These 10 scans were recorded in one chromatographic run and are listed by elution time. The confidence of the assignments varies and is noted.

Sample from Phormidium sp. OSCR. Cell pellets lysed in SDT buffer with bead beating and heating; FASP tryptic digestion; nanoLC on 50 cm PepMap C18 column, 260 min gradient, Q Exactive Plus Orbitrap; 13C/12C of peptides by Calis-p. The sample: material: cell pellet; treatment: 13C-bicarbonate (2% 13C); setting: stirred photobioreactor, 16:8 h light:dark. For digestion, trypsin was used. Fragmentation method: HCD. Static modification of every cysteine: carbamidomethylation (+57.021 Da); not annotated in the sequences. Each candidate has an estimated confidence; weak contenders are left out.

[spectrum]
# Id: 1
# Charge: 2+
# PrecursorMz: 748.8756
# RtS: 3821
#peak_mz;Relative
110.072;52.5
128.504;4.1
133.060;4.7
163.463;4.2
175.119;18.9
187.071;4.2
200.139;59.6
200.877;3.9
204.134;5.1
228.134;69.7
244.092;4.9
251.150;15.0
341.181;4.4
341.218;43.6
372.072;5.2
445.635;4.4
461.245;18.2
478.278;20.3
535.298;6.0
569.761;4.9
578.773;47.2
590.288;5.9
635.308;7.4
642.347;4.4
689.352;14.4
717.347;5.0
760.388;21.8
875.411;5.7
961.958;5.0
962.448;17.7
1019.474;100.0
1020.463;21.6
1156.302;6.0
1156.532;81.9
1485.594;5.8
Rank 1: NLIHGSDAVETANR - almost certain
Annotated peaks:
175.119 y(1)
461.245 y(4)
590.288 y(5)
689.352 y(6)
760.388 y(7)
875.411 y(8)
962.448 y(9)
1019.474 y(10)
1156.532 y(11)
578.773 y(11)^2+
635.308 y(12)^2+
228.134 b(2)
341.218 b(3)
478.278 b(4)
535.298 b(5)
569.761 y(11)-H2O^2+
200.139 a(2)
187.071 int. DA
251.150 int. IH
110.072 imm H

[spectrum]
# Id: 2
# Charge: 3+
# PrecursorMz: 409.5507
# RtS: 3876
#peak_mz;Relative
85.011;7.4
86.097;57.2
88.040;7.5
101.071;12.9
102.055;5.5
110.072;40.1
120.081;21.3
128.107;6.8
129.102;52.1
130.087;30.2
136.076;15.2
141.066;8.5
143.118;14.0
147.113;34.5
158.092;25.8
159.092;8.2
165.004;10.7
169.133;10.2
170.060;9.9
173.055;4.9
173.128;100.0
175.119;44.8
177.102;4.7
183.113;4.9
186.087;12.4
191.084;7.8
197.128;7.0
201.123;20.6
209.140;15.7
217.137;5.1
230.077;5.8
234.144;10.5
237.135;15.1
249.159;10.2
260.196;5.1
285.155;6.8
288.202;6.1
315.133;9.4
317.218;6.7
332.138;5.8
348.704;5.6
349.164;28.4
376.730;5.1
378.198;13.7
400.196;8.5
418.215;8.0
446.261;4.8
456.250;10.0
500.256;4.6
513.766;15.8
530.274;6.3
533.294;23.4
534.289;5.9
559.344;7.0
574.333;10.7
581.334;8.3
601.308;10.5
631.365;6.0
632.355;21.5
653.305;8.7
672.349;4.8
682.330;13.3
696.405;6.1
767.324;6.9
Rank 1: TVDGGTHLEGLK - almost certain
Annotated peaks:
147.113 y(1)
260.196 y(2)
317.218 y(3)
446.261 y(4)
559.344 y(5)
696.405 y(6)
348.704 y(6)^2+
456.250 y(9)^2+
513.766 y(10)^2+
201.123 b(2)
129.102 y(1)-H2O
130.087 y(1)-NH3
183.113 b(2)-H2O
173.128 a(2)
230.077 int. DGG
86.097 imm L/I
88.040 imm D
102.055 imm E
110.072 imm H

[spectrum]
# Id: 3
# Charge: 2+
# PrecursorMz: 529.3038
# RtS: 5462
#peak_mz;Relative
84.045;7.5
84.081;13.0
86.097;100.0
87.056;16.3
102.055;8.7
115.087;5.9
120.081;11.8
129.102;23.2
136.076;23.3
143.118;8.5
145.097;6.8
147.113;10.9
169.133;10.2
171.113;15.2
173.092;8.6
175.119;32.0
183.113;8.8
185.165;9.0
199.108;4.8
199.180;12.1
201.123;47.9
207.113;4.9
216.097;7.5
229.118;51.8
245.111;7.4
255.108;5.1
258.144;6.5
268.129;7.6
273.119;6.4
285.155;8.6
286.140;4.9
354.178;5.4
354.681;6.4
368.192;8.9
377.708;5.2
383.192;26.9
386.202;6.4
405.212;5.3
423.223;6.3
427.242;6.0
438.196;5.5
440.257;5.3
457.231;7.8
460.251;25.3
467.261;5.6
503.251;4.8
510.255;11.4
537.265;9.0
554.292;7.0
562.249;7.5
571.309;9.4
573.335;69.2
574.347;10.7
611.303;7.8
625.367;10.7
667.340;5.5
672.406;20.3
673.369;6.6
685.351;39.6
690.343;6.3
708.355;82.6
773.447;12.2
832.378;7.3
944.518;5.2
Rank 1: LGNTVIAVDR - almost certain
Annotated peaks:
175.119 y(1)
460.251 y(4)
573.335 y(5)
672.406 y(6)
773.447 y(7)
944.518 y(9)
171.113 b(2)
285.155 b(3)
386.202 b(4)
273.119 y(2)-NH3
268.129 b(3)-NH3
368.192 b(4)-H2O
467.261 b(5)-H2O
143.118 a(2)
286.140 int. AVD
86.097 imm L/I
87.056 imm N
Likely interfering peptide: VEVDKNPVPTSFEK/3 at m/z 530.28, with y(1) 147.113, b(2) 229.118, y(3) 423.223, y(4) 510.255, b(5) 571.309, y(5) 611.303, b(6) 685.351, y(6) 708.355

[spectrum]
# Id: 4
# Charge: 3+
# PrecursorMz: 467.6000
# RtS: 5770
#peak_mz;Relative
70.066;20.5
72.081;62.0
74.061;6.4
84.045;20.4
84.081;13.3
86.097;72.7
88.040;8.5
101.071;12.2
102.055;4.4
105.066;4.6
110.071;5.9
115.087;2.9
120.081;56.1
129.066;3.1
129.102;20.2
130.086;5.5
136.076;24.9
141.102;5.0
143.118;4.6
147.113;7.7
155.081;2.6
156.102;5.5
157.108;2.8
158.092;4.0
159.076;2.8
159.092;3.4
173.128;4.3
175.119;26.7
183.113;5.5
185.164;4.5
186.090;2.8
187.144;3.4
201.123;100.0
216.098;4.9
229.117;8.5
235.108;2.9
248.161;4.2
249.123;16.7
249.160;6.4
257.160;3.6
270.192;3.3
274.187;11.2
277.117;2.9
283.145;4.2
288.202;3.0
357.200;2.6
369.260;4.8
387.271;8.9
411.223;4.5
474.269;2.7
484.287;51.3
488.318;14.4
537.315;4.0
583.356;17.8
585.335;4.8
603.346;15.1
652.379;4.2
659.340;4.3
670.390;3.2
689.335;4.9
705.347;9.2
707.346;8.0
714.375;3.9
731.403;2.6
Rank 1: RLVDVSQDTIVR - almost certain
Annotated peaks:
175.119 y(1)
274.187 y(2)
387.271 y(3)
488.318 y(4)
603.346 y(5)
731.403 y(6)
270.192 b(2)
369.260 b(3)
484.287 b(4)
583.356 b(5)
670.390 b(6)
157.108 y(1)-H2O
158.092 y(1)-NH3
257.160 y(2)-NH3
585.335 y(5)-H2O
714.375 y(6)-NH3
357.200 y(6)-H2O^2+
652.379 b(6)-H2O
216.098 int. SQ
72.081 imm V
74.061 imm T
84.045 imm Q-NH3
86.097 imm L/I
88.040 imm D
101.071 imm Q

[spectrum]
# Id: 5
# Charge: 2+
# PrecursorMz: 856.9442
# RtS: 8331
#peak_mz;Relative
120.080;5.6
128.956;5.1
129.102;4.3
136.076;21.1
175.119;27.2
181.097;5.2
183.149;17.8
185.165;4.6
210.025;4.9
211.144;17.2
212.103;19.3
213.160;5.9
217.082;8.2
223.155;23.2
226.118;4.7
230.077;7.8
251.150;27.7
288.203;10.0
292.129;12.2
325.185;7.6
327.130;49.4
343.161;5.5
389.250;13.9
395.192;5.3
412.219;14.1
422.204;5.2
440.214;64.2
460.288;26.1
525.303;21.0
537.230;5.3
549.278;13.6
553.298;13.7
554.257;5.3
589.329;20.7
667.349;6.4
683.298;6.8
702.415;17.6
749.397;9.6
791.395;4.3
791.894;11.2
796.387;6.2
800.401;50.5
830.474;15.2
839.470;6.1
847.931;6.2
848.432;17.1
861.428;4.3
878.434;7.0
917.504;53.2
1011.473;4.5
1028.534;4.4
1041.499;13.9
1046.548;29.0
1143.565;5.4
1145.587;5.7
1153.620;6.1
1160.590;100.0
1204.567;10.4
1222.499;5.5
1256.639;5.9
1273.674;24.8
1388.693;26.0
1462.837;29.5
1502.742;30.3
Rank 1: LPNDINESQLEATLR - almost certain
Annotated peaks:
175.119 y(1)
288.203 y(2)
389.250 y(3)
460.288 y(4)
589.329 y(5)
702.415 y(6)
830.474 y(7)
917.504 y(8)
1046.548 y(9)
1160.590 y(10)
1273.674 y(11)
1388.693 y(12)
1502.742 y(13)
800.401 y(14)^2+
211.144 b(2)
325.185 b(3)
440.214 b(4)
553.298 b(5)
796.387 b(7)
1011.473 b(9)
1028.534 y(9)-H2O
1143.565 y(10)-NH3
1256.639 y(11)-NH3
791.395 y(14)-H2O^2+
791.894 y(14)-NH3^2+
422.204 b(4)-H2O
183.149 a(2)
412.219 a(4)
525.303 a(5)
847.931 p-H2O^2+
848.432 p-NH3^2+
212.103 int. PN
217.082 int. ES
230.077 int. ND
327.130 int. PND
343.161 int. NDI
554.257 int. PNDIN
683.298 int. PNDINE

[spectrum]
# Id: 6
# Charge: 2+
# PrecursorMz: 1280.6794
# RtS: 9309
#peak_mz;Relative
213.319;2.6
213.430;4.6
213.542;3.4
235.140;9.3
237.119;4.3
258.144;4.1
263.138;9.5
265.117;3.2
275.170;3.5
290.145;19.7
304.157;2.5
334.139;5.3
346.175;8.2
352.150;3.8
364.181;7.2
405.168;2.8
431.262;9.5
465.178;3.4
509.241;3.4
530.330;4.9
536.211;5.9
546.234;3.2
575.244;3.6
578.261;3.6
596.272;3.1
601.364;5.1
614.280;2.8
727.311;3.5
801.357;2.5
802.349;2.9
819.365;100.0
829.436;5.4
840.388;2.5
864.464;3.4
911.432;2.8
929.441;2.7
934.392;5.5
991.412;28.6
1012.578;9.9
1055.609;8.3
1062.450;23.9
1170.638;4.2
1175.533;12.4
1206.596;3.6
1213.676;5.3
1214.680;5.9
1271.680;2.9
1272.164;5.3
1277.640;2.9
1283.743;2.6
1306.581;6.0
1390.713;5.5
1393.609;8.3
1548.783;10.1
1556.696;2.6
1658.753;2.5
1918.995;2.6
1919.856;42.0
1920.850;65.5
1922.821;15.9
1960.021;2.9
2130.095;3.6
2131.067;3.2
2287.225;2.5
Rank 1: CLNGLRETYVALGTPGASVAVGVQK - highly likely
Annotated peaks:
275.170 y(2)
431.262 y(4)
530.330 y(5)
601.364 y(6)
1012.578 y(11)
1170.638 y(13)
1283.743 y(14)
2287.225 y(23)
1206.596 b(10)
1277.640 b(11)
1390.713 b(12)
1548.783 b(14)
1960.021 b(19)
2130.095 b(21)
258.144 y(2)-NH3
1271.680 p-H2O^2+
1272.164 p-NH3^2+

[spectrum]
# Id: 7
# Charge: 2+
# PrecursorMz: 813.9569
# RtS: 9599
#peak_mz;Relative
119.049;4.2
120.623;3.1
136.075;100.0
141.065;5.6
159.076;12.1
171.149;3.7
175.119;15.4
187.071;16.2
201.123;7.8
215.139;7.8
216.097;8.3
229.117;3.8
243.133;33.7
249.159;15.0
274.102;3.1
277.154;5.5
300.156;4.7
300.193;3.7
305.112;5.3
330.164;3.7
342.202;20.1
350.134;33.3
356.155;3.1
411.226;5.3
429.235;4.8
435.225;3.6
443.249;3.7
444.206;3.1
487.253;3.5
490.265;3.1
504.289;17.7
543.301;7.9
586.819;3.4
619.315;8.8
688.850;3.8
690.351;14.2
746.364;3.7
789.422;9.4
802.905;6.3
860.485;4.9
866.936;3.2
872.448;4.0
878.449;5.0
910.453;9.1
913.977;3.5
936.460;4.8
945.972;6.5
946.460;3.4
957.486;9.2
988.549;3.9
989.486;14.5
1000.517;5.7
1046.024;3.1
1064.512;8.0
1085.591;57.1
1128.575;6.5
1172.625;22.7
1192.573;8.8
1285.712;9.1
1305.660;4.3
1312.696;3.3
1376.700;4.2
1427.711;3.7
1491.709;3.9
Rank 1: IEVLSPGASAVILSDR - almost certain
Annotated peaks:
175.119 y(1)
490.265 y(4)
860.485 y(8)
988.549 y(10)
1085.591 y(11)
543.301 y(11)^2+
1172.625 y(12)
586.819 y(12)^2+
1285.712 y(13)
243.133 b(2)
342.202 b(3)
215.139 a(2)
216.097 int. GAS
300.193 int. VLS
429.235 int. EVLS
Likely interfering peptide: GEYLSASQLDALQQM(ox)VADSNKR/3 at m/z 814.06, with b(2) 187.071, b(3) 350.134, y(4) 504.289, y(5) 619.315, y(6) 690.351, y(7) 789.422, y(8) 936.460, y(9) 1064.512, y(10) 1192.573, y(11) 1305.660, y(12) 1376.700

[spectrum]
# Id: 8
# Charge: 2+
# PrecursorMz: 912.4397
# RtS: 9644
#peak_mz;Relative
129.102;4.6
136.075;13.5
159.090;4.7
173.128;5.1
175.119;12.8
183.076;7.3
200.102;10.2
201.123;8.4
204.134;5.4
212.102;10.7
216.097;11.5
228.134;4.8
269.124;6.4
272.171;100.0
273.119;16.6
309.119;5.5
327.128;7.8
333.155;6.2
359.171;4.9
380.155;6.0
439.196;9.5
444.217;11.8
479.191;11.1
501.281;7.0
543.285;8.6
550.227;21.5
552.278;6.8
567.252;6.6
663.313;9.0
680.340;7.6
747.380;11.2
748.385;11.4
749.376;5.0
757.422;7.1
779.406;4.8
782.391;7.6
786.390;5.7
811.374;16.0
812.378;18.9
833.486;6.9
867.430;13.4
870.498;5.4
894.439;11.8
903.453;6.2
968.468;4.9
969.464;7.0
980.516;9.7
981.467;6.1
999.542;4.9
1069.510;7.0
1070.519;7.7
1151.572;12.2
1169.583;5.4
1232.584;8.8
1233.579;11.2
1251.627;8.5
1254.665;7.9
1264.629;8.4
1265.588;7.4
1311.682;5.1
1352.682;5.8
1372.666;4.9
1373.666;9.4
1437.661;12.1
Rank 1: (pyro)-QQTGDGPGTELTLVGDPR - almost certain
Annotated peaks:
175.119 y(1)
272.171 y(2)
444.217 y(4)
543.285 y(5)
757.422 y(7)
870.498 y(8)
999.542 y(9)
1254.665 y(12)
1311.682 y(13)
1437.661 b(15)
380.155 b(4)-H2O
212.102 a(2)
327.128 int. GDGP

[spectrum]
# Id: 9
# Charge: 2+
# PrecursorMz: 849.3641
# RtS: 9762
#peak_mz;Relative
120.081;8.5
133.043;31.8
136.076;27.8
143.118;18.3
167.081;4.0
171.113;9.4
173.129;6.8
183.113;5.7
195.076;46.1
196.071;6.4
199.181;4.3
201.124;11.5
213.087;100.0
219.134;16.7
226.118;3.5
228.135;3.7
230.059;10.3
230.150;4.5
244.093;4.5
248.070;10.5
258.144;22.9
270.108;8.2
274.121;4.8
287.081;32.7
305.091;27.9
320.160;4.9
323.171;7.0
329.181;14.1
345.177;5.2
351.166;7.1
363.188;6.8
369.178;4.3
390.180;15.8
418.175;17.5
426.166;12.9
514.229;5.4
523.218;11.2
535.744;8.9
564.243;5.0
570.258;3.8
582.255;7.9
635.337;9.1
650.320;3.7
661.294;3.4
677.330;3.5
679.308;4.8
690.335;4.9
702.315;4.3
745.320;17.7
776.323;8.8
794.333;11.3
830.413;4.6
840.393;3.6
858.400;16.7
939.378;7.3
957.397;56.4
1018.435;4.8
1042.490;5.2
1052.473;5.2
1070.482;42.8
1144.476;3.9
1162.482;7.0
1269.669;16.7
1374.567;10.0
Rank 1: DQESSGFAWWSGNAR - about even
Annotated peaks:
690.335 y(6)
244.093 b(2)
858.400 y(7)-H2O
120.081 imm F

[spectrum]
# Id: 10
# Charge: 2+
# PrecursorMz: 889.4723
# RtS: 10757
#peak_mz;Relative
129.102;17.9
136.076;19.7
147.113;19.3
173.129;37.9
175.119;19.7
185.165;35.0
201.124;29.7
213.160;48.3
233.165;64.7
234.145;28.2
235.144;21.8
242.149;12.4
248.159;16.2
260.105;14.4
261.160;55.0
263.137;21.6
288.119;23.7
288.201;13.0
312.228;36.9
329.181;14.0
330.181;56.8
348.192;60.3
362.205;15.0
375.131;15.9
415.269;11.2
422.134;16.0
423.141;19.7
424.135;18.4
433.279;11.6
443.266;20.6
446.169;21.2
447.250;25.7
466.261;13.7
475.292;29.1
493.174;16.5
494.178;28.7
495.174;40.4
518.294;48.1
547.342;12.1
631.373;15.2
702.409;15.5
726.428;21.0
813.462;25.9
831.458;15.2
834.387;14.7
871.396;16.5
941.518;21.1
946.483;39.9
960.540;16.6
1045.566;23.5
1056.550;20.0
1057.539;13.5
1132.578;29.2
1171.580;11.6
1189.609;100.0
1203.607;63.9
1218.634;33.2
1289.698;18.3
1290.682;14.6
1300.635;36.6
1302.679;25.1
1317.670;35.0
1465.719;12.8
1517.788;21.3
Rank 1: FLSLQGSVDEAIANVSK - almost certain
Annotated peaks:
147.113 y(1)
234.145 y(2)
518.294 y(5)
631.373 y(6)
702.409 y(7)
831.458 y(8)
946.483 y(9)
1045.566 y(10)
1132.578 y(11)
1189.609 y(12)
1317.670 y(13)
1517.788 y(15)
261.160 b(2)
348.192 b(3)
129.102 y(1)-H2O
1300.635 y(13)-NH3
330.181 b(3)-H2O
443.266 b(4)-H2O
233.165 a(2)
173.129 int. LS-CO
201.124 int. LS
242.149 int. LQ
329.181 int. SLQ